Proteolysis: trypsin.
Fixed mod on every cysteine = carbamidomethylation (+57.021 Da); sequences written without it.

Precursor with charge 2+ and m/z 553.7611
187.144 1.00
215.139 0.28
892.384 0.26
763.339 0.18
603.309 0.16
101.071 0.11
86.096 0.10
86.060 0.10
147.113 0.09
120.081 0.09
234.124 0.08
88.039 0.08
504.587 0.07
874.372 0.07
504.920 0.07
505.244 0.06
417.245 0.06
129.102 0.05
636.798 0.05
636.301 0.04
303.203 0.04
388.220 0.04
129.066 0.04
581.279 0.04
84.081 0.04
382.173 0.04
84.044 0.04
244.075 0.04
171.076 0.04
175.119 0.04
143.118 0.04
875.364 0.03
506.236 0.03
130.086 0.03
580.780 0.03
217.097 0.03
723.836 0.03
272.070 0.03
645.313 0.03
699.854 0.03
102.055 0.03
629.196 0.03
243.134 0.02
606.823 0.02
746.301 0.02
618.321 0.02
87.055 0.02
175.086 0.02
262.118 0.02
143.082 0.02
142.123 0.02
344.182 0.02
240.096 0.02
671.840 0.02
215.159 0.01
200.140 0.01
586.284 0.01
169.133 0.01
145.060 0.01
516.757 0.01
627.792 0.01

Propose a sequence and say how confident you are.
TLECGENGVK 99%

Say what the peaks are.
{"imm. E-H2O": 84.044, "imm. K-NH3": 84.081, "imm. L/I": 86.096, "imm. N": 87.055, "imm. E": 102.055, "y1-H2O": 129.102, "y1-NH3": 130.086, "y1": 147.113, "a2": 187.144, "b2": 215.139, "int LE": 243.134, "y3": 303.203, "b3": 344.182, "y7(2+)": 382.173, "y4": 417.245, "y6-NH3": 586.284, "y6": 603.309, "y7": 763.339, "y8-H2O": 874.372, "y8-NH3": 875.364, "y8": 892.384}

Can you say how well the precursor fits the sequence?
m/z calculated: 553.7610. Resulting error: +0.2 ppm.

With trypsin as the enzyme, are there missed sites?
There are none.